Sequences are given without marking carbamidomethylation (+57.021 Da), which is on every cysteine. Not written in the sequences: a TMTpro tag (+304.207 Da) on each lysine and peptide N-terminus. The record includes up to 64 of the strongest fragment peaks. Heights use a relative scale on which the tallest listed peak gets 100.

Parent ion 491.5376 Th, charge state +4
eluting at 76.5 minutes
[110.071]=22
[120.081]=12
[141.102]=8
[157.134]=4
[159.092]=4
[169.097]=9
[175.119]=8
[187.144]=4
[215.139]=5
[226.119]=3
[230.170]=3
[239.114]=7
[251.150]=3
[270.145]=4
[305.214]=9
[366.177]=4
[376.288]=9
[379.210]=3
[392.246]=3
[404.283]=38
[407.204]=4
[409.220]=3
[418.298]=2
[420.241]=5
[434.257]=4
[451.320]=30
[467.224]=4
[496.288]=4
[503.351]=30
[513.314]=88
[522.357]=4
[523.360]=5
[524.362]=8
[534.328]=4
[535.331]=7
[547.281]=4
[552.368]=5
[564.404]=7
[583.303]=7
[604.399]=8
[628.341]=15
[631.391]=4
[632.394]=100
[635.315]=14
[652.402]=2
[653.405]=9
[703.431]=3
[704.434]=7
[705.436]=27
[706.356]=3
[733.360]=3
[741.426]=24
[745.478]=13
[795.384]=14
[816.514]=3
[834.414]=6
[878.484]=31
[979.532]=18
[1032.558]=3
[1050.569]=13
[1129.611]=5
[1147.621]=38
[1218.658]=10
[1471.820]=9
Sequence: VVEIAPATHLDPQLR
Confidence: 99%
Next best: none in contention
Molecular formula: C82[13C]7H148N22[15N]2O25
Calculated mass: 1962.1223 Da
Precursor mass error: -0.5 ppm
Share of listed intensity explained: 71%
Bond coverage: 12 of 14
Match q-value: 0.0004
Protein: Pyruvate carboxylase, mitochondrial (Pc, P52873)
Residues: 274-288
Species: Rattus norvegicus
Residues whose order the peaks leave open: P12-L14
Peak assignments: imm H 110.071 | AP-CO internal 141.102 | AP internal 169.097 | y1 175.119 | PQ internal 226.119 | TH internal 239.114 | HL internal 251.150 | PAT internal 270.145 | cleaved tag 305.214 | HLD internal 366.177 | a1 376.288 | b1 404.283 | PATH internal 407.204 | THLD internal 467.224 | y4-NH3 496.288 | b2 503.351 | y4 513.314 | a3 604.399 | y5 628.341 | b3 632.394 | PATHLD internal 635.315 | y6 741.426 | b4 745.478 | b5 816.514 | y7 878.484 | y8 979.532 | y9-H2O 1032.558 | y9 1050.569 | y10-H2O 1129.611 | y10 1147.621 | y11 1218.658

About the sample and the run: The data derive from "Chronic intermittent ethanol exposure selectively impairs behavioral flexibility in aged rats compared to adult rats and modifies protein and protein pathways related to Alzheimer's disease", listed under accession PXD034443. The material is from Rattus norvegicus. Digest: trypsin. The measurements were made on Q Exactive HF.